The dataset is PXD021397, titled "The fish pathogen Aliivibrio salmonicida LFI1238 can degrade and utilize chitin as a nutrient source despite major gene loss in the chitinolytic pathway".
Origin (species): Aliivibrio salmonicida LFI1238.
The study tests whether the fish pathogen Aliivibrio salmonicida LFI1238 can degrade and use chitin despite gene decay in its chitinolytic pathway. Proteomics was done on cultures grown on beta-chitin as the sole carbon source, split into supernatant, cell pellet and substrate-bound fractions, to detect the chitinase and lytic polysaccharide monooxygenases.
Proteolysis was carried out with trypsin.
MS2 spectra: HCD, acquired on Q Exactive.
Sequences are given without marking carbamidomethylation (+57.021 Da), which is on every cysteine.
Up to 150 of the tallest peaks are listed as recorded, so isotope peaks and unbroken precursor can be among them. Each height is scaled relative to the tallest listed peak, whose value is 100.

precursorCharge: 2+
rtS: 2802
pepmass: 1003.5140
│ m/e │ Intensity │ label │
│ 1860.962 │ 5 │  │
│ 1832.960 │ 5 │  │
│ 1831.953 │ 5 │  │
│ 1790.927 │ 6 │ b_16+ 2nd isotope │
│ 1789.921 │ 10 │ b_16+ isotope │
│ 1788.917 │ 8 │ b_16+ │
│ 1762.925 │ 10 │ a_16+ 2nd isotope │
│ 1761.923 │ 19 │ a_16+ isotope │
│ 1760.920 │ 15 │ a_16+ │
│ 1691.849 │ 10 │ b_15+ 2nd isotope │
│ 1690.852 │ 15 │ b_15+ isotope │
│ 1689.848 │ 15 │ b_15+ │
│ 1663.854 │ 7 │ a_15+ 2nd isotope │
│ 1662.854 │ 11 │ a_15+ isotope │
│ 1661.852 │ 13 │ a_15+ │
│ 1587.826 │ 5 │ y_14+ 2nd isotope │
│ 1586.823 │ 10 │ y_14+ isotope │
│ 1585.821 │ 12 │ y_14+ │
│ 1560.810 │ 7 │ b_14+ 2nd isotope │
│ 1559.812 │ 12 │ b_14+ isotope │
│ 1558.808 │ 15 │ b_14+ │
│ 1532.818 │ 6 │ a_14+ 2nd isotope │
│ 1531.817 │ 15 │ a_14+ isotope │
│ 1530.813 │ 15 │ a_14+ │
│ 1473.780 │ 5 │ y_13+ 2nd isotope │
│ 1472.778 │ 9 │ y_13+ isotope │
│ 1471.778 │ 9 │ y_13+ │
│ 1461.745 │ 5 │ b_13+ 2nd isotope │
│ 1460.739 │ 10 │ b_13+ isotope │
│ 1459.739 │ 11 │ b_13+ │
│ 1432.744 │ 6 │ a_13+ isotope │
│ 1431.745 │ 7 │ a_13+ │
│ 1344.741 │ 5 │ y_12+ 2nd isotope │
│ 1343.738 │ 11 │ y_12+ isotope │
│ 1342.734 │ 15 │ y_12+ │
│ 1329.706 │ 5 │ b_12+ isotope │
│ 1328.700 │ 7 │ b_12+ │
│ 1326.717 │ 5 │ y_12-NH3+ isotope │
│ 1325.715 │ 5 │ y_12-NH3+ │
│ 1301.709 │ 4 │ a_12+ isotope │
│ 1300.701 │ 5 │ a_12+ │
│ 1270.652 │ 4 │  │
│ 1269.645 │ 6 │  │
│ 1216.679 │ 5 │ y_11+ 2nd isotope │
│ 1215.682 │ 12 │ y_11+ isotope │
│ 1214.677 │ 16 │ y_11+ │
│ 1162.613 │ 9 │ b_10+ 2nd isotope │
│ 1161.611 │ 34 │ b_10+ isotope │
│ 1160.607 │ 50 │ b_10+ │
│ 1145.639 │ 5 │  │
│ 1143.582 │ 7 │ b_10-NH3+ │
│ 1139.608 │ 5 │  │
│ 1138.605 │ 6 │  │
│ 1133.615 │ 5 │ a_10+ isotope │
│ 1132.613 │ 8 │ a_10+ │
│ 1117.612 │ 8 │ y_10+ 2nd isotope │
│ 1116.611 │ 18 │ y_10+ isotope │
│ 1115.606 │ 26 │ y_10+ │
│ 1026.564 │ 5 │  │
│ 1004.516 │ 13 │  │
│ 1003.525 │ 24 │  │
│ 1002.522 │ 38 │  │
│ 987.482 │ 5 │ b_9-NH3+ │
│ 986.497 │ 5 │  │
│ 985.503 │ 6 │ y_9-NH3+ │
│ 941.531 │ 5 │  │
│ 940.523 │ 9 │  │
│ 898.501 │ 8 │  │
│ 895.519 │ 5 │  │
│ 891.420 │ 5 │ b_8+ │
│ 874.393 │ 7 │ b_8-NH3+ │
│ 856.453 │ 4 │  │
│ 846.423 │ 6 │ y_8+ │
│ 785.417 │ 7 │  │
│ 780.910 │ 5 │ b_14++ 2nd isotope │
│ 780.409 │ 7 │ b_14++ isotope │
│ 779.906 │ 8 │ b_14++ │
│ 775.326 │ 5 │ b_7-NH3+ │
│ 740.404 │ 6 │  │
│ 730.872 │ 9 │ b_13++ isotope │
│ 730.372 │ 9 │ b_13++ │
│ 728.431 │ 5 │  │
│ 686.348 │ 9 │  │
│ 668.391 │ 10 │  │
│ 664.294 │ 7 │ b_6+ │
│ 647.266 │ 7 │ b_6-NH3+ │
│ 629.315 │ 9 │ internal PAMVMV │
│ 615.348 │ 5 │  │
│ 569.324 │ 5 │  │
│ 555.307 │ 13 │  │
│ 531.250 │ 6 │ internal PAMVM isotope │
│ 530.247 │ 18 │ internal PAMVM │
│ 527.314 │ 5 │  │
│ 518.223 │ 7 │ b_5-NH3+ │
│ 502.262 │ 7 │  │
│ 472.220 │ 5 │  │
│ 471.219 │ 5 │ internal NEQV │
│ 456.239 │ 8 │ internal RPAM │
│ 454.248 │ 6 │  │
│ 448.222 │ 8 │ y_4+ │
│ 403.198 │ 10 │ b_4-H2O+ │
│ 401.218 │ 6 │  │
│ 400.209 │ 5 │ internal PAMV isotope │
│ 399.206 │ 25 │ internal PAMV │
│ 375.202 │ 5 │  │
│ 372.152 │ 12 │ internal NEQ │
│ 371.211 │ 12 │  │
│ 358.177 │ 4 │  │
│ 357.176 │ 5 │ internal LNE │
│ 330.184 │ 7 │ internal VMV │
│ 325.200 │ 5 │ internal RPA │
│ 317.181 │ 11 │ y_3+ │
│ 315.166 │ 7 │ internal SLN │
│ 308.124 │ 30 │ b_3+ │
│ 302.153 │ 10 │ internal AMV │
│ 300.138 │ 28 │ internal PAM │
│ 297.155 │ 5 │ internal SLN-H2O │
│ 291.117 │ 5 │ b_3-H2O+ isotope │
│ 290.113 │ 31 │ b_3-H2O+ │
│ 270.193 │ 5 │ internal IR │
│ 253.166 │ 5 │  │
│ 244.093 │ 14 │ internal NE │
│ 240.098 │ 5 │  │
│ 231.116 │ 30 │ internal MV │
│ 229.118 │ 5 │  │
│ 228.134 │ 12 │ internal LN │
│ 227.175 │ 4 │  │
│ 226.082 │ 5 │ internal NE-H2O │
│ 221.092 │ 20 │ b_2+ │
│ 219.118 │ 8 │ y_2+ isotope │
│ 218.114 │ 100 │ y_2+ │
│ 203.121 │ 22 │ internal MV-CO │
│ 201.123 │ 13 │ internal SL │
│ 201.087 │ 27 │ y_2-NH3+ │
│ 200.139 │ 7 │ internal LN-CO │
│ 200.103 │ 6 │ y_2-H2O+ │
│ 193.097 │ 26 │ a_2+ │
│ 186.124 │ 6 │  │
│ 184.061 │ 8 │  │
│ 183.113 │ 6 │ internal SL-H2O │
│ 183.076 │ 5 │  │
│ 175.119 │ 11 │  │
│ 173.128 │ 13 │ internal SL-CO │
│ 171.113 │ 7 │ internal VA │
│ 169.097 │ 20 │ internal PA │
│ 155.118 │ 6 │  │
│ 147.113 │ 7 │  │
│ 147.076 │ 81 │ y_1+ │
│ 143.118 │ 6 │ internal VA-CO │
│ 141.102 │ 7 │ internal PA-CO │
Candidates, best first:
* GYSLNEQVIRPAMVMVAQ 0.99
Monoisotopic mass: 2005.0125 Da
Error: +0.5 ppm
Share of listed intensity explained: 80%
Backbone bonds with an ion: 14 of 17
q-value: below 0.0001
Residues whose order the peaks leave open: G1-Y2, I9-R10, P11-A12